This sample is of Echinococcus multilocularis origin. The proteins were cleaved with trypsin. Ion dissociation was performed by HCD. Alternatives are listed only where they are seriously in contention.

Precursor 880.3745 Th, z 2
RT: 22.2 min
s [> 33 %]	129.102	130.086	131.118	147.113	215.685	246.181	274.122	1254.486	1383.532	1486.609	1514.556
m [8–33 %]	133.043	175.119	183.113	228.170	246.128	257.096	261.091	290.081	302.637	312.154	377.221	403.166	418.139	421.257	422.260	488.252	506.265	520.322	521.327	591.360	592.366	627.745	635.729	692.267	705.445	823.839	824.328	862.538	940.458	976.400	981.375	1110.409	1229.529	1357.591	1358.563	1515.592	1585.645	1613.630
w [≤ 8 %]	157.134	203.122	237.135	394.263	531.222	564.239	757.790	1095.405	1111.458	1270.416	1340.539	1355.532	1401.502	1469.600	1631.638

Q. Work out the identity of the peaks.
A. y1 +K (147.113); y2 +V (246.181); y3 +M (377.221); y4 +E (506.265); y7 +RYD (940.458); y9 +C[+57.0215]E (1229.529); y10 +Q (1357.591); y11 +E (1486.609); y12 2+ +C[+57.0215] (823.839); b2 +LC[+57.0215] (274.122); b3 +E (403.166); b4 +Q (531.222); b7 +C[+57.0215]ER (976.400); b9 +YD (1254.486); b9 2+ (627.745); b10 +E (1383.532); b10 2+ (692.267); b11 +M (1514.556); b11 2+ (757.790); b12 +V (1613.630); y1-H2O (129.102); y1-NH3 (130.086); y2-H2O (228.170); y4-H2O (488.252); y11-NH3 (1469.600); a2 (246.128); a10 (1355.532); a12 (1585.645); int EM (261.091); int C[+57.0215]E (290.081); int C[+57.0215]EQ (418.139); int ERYD (564.239); imm(C(cam)) (133.043)

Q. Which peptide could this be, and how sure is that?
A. LC[+57.0215]EQC[+57.0215]ERYDEMVK (confident, 99%)

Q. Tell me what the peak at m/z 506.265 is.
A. Assignment for m/z 506.265: y4, i.e. the last 4 residues (EMVK), charge 1+.